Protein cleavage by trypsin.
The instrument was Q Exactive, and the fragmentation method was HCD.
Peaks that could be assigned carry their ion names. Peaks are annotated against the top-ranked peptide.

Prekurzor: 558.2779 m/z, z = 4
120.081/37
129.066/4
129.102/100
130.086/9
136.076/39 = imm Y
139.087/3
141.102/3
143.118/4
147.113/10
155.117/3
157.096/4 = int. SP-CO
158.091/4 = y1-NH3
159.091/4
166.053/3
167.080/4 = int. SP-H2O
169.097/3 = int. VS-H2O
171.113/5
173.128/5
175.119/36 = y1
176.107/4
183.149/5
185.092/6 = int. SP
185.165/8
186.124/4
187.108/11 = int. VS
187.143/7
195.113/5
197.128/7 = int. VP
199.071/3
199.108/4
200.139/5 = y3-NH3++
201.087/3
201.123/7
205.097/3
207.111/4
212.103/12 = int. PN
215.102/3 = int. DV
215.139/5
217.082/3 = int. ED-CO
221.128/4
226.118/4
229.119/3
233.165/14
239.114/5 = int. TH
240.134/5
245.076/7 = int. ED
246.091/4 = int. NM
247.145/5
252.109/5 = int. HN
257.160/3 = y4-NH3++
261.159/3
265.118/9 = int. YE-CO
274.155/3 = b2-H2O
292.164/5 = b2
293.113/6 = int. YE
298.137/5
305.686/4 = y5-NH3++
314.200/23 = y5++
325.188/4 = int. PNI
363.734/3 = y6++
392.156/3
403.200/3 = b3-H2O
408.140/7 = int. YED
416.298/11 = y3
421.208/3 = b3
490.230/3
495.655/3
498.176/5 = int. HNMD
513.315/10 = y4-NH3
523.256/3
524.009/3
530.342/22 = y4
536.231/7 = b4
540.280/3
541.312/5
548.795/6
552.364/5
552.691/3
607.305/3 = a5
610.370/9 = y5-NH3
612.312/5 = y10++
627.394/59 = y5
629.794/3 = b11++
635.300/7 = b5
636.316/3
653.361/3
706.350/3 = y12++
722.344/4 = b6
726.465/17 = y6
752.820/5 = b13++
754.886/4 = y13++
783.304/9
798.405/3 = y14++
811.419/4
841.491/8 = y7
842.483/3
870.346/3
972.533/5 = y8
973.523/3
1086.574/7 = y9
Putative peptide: KYEDVSPSTHNMDVPNIKR
Confidence: almost certain, 99%
Modifications: none
Molecular formula: C95H152N28O32S
Calculated monoisotopic mass: 2229.0848 Da
Error: -1.0 ppm
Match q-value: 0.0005
Measured neutral mass: 2229.082 Da